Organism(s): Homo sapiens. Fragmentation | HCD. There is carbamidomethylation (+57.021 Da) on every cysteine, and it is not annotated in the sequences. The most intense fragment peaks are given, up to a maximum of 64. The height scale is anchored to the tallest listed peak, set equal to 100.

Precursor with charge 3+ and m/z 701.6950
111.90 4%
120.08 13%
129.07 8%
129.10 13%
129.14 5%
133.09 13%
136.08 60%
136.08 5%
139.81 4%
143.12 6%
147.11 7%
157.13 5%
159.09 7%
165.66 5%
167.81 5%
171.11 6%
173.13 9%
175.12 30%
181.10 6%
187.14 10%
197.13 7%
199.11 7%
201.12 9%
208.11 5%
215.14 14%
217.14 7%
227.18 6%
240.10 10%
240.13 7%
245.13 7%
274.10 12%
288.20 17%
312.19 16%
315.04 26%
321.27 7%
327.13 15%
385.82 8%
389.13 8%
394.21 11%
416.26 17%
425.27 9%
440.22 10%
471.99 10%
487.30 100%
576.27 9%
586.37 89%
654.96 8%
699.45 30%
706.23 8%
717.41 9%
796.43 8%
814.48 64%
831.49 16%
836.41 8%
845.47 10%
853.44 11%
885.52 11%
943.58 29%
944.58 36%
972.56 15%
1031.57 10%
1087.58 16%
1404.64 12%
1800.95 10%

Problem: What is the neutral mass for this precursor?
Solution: The expression (m/z − 1.00728) × 3 evaluates to 2102.063 Da.

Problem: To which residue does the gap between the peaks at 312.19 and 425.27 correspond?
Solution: Observed difference: 113.08. Matching residue: leucine or isoleucine (L/I). Residue mass: 113.08.

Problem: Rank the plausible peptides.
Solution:
1. PTIIADNAGYDSADLVAQLR (prob. 0.99)

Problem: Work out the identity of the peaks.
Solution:
mz,ion
175.12,y(1)
288.20,y(2)
416.26,y(3)
487.30,y(4)
586.37,y(5)
699.45,y(6)
814.48,y(7)
885.52,y(8)
972.56,y(9)
1087.58,y(10)
199.11,b(2)
312.19,b(3)
425.27,b(4)
796.43,b(8)
853.44,b(9)
1404.64,b(14)
181.10,b(2)-H2O
836.41,b(9)-NH3
171.11,a(2)
129.07,internal AG
187.14,internal TI-CO
197.13,internal TI-H2O
215.14,internal TI
227.18,internal II
274.10,internal DSA
136.08,imm Y

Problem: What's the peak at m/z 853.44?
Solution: The m/z 853.44 peak is b(9), meaning the first 9 residues (PTIIADNAG), charge 1+.

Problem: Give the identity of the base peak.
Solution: m/z: 487.30 | Ion: y(4) | Description: the last 4 residues (AQLR), charge 1+

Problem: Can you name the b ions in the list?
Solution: b2, b3, b4, b8, b9 and b14.